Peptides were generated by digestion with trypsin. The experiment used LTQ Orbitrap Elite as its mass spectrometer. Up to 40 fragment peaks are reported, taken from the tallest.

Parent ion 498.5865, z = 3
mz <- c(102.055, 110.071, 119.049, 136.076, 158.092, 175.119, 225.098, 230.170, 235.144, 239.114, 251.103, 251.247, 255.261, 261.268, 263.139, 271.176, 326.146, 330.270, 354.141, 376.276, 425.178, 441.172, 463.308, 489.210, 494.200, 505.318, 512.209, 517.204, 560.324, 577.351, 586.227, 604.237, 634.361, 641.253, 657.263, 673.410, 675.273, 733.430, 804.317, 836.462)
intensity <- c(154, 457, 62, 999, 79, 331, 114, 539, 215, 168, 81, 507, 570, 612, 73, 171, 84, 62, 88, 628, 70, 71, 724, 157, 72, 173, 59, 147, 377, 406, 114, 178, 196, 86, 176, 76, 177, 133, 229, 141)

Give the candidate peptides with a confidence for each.
YDTHSAELNSK[TMT6plex] - high

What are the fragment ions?
102.055 -> imm. E, 110.071 -> imm. H, 136.076 -> imm. Y, 225.098 -> int. HS, 230.170 -> tag ion, 239.114 -> int. TH, 251.103 -> a2, 326.146 -> int. THS, 354.141 -> int. DTH, 376.276 -> y1, 425.178 -> int. HSAE, 441.172 -> int. DTHS, 463.308 -> y2, 489.210 -> a4, 517.204 -> b4, 560.324 -> y3-NH3, 577.351 -> y3, 586.227 -> b5-H2O, 604.237 -> b5, 657.263 -> b6-H2O, 673.410 -> y4-NH3, 675.273 -> b6, 804.317 -> b7

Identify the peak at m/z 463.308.
The ion y2 accounts for m/z 463.308: the last 2 residues (SK), charge 1+.

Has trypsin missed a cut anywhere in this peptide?
The peptide contains none.

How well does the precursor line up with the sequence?
The theoretical m/z is 498.5860, which gives an error of +1.1 ppm.